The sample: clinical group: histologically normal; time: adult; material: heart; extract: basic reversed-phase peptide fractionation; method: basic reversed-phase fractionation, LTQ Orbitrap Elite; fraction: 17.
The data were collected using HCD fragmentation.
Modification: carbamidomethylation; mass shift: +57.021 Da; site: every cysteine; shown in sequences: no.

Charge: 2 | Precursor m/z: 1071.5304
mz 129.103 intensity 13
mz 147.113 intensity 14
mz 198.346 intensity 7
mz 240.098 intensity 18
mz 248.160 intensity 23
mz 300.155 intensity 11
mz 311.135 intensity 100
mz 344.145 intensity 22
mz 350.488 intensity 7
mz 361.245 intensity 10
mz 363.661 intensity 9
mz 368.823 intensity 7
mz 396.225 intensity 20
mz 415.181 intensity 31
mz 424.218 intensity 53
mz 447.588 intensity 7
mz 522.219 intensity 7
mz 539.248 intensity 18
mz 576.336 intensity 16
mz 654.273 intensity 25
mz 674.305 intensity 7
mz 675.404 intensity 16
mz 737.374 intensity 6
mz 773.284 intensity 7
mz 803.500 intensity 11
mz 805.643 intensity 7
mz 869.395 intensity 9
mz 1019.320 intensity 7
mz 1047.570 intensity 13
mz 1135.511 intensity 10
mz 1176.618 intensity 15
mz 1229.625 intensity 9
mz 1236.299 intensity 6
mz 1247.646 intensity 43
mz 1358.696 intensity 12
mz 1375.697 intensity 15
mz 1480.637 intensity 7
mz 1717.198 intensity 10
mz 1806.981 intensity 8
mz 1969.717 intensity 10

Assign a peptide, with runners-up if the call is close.
[Gln->pyro-Glu]-QQALDDLQAEEDKVNTLTK (0.99)

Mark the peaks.
311.135 = b3, 424.218 = b4, 1247.646 = y11, 415.181 = int ALDD, 654.273 = b6, 248.160 = y2, 344.145 = int LDD, 396.225 = a4, 240.098 = b2, 539.248 = b5, 576.336 = y5, 675.404 = y6, 1176.618 = y10, 1375.697 = y12, 147.113 = y1, 1047.570 = y9, 129.103 = y1-H2O, 803.500 = y7, 300.155 = int ALD, 361.245 = y3, 522.219 = b5-NH3

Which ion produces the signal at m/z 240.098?
m/z 240.098 corresponds to b2, i.e. the first 2 residues (QQ), charge 1+.

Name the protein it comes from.
Myosin-7 (MYH7, P12883), residues 1004 to 1022.